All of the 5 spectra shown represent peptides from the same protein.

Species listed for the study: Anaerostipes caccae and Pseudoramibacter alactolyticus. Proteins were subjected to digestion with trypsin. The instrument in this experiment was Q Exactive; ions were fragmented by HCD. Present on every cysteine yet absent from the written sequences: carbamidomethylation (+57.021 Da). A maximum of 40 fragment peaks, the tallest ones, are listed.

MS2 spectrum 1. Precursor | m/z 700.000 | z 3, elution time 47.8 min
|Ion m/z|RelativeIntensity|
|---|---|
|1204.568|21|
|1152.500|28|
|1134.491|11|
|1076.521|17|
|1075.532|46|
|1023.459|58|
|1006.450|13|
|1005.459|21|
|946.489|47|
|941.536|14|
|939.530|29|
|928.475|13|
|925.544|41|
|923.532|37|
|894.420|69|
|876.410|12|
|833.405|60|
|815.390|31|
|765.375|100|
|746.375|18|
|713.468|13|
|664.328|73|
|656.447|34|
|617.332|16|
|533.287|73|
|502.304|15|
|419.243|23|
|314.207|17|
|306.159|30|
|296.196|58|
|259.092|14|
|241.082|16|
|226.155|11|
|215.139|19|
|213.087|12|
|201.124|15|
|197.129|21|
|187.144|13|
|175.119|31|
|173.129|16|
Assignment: KPYLN(+0.98)ESLEEETMNIMR
Assignment confidence: near certain
Identified fragments: {"173.129": "internal SL-CO", "175.119": "y1", "201.124": "internal SL", "226.155": "b2", "241.082": "internal EE-H2O", "259.092": "internal EE", "306.159": "y2", "419.243": "y3", "502.304": "b4", "533.287": "y4", "617.332": "b5", "664.328": "y5", "746.375": "b6", "765.375": "y6", "815.390": "b7-H2O", "833.405": "b7", "876.410": "y7-H2O", "894.420": "y7", "928.475": "b8-H2O", "946.489": "b8", "1005.459": "y8-H2O", "1023.459": "y8", "1075.532": "b9", "1134.491": "y9-H2O", "1152.500": "y9", "1204.568": "b10"}

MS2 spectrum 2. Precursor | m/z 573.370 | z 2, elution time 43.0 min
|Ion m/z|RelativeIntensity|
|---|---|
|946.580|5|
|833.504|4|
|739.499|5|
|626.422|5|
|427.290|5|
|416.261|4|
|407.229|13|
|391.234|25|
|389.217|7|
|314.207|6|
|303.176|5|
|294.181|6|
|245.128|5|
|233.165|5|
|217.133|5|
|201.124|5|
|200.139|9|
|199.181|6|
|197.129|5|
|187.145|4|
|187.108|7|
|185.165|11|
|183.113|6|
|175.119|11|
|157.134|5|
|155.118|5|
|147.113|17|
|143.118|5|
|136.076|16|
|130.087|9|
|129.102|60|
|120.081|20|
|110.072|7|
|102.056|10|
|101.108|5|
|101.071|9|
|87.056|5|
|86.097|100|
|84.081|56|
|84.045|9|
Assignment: KAISLLIP(+15.99)FK
Assignment confidence: very likely
Identified fragments: {"84.081": "K-NH3 immonium", "86.097": "L/I immonium", "101.108": "a1", "120.081": "F immonium", "129.102": "y1-H2O", "130.087": "y1-NH3", "147.113": "y1", "183.113": "b2-NH3", "200.139": "b2", "201.124": "internal IS", "294.181": "y2", "314.207": "internal ISL", "389.217": "y3-H2O", "407.229": "y3", "427.290": "internal ISLL", "626.422": "b6", "739.499": "b7", "833.504": "y7", "946.580": "y8"}

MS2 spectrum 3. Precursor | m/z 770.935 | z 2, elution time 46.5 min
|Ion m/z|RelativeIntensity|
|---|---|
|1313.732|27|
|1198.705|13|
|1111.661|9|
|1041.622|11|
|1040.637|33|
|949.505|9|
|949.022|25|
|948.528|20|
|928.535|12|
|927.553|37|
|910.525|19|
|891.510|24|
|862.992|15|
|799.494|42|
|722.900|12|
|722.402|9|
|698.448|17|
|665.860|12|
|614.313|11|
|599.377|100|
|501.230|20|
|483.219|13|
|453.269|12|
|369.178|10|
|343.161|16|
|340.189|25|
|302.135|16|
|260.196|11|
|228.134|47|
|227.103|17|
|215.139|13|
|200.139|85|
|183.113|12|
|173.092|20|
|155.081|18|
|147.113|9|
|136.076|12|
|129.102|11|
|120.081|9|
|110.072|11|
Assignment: NLN(+0.98)SAIQTVPEIIK
Assignment confidence: near certain
Identified fragments: {"129.102": "y1-H2O", "147.113": "y1", "200.139": "a2", "227.103": "internal PE", "228.134": "b2", "260.196": "y2", "340.189": "internal PEI", "343.161": "b3", "453.269": "internal PEII", "483.219": "b5-H2O", "501.230": "b5", "599.377": "y5", "614.313": "b6", "698.448": "y6", "799.494": "y7", "910.525": "y8-NH3", "927.553": "y8", "1040.637": "y9", "1198.705": "y11", "1313.732": "y12"}

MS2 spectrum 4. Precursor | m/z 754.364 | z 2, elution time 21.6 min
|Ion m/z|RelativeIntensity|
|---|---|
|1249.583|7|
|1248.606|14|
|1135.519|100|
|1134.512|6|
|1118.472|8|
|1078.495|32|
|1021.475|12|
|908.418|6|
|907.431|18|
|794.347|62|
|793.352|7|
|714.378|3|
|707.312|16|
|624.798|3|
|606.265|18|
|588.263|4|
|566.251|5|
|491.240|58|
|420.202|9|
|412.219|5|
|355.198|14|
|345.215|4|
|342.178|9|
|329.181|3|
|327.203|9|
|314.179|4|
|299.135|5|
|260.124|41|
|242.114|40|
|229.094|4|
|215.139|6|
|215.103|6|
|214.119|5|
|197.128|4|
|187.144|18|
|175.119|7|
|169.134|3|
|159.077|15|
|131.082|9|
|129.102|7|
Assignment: SATIGGNISTN(+0.98)AGGMR
Assignment confidence: near certain
Identified fragments: {"131.082": "a2", "159.077": "b2", "175.119": "y1", "187.144": "internal TI-CO", "197.128": "internal TI-H2O", "215.139": "internal TI", "229.094": "internal GGN", "242.114": "b3-H2O", "260.124": "b3", "329.181": "internal TIGG", "342.178": "internal IGGN", "355.198": "b4-H2O", "412.219": "b5-H2O", "420.202": "y4", "491.240": "y5", "606.265": "y6", "624.798": "y13++", "707.312": "y7", "714.378": "b8", "794.347": "y8", "907.431": "y9", "1021.475": "y10", "1078.495": "y11", "1135.519": "y12", "1248.606": "y13"}

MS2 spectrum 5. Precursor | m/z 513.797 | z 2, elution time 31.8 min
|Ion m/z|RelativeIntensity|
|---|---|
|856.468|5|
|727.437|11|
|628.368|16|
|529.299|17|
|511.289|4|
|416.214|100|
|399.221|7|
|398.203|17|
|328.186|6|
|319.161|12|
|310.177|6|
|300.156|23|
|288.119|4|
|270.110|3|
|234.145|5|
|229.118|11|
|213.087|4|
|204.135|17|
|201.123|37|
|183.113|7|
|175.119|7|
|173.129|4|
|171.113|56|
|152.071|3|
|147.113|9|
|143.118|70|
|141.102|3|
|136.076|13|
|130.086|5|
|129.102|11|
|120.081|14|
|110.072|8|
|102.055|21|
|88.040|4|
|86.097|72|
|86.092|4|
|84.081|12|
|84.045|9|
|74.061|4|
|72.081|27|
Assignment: GLEVVLPN(+0.98)GK
Assignment confidence: near certain
Identified fragments: {"72.081": "V immonium", "84.045": "E-H2O immonium", "84.081": "K-NH3 immonium", "86.097": "L/I immonium", "102.055": "E immonium", "129.102": "y1-H2O", "130.086": "y1-NH3", "143.118": "a2", "147.113": "y1", "171.113": "b2", "201.123": "internal EV-CO", "204.135": "y2", "213.087": "internal PN(+0.98)", "229.118": "internal EV", "270.110": "internal PN(+0.98)G", "300.156": "b3", "310.177": "internal EVV-H2O", "319.161": "y3", "328.186": "internal EVV", "398.203": "y4-H2O", "399.221": "b4", "416.214": "y4", "529.299": "y5", "628.368": "y6", "727.437": "y7"}

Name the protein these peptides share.
Glycolate oxidase, subunit GlcD (ANACAC_01353, B0MCR1, Anaerostipes caccae).

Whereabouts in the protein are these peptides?
SATIGGNISTNAGGMR (142-157), GLEVVLPNGK (170-179), KAISLLIPFK (223-232), NLNSAIQTVPEIIK (233-246), KPYLNESLEEETMNIMR (431-447).

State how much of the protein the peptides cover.
14%, that is 67 of 467 residues.